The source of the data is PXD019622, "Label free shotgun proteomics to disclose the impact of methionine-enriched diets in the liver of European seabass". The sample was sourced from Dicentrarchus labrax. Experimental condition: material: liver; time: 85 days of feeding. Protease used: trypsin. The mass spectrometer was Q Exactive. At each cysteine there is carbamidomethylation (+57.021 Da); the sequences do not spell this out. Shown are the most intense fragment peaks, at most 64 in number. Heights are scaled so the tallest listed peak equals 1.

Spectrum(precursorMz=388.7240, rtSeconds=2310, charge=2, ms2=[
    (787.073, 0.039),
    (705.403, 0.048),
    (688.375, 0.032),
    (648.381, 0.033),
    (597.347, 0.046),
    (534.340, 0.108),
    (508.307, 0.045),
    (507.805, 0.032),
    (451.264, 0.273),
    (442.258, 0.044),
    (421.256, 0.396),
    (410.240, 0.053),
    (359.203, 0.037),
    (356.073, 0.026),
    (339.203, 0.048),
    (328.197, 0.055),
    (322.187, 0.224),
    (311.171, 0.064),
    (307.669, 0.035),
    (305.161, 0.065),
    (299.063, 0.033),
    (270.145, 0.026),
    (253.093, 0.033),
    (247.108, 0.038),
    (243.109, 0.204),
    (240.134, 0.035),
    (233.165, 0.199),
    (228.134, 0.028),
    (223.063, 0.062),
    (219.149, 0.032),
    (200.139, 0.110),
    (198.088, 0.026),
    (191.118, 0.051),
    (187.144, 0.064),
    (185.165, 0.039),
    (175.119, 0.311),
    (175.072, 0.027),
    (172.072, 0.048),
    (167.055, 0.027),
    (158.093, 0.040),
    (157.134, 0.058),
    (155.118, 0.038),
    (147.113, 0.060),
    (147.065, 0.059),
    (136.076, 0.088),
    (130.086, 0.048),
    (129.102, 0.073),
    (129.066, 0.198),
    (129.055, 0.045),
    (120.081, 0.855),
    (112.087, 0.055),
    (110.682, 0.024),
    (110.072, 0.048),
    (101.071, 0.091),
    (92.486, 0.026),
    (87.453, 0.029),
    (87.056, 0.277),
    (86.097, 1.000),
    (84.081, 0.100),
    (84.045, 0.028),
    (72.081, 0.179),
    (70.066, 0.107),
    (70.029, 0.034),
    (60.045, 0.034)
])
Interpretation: AGNIVFR
P(correct): 0.99
PTMs: none
Elemental formula: C35H57N11O9
Theoretical neutral mass: 775.4341 Da
Precursor error: -0.8 ppm
Bond coverage: 6 of 6
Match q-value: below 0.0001
Protein's organism: Dicentrarchus labrax
Neutral mass: 775.433 Da
Fragment ions: 175.119: y1+, 322.187: y2+, 421.256: y3+, 534.340: y4+, 648.381: y5+, 705.403: y6+, 129.066: b2+, 243.109: b3+, 158.093: y1-NH3+, 305.161: y2-NH3+, 688.375: y6-NH3+, 101.071: a2+, 172.072: int GN, 200.139: int NI-CO, 228.134: int NI, 72.081: Imm-V, 86.097: Imm-L/I, 87.056: Imm-N, 112.087: Imm-R-NH3, 120.081: Imm-F